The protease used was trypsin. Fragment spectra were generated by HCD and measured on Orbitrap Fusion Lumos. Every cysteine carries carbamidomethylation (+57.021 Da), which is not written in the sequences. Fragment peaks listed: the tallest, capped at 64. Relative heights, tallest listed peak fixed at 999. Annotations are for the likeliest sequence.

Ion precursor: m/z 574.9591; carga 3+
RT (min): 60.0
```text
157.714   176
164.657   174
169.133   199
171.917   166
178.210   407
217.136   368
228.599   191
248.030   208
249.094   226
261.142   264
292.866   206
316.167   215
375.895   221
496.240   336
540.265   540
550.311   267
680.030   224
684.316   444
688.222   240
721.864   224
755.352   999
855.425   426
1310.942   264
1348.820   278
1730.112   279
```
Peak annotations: 217.136 (a2), 316.167 (b3), 496.240 (y4), 540.265 (internal PVLDD), 684.316 (y6), 755.352 (y7), 855.425 (b8)
Best candidate: MIAPVLDDIASTYEGK
Reliability: 90%
Competing matches: n/a
Modified residues: none; Molecular formula: C76H123N17O26S; Theoretical neutral mass: 1721.8546 Da; Precursor mass error: +0.5 ppm; Intensity explained: 44%; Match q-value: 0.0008; Residues whose order the peaks leave open: M1-A3, P4-D8, S11-T12, Y13-K16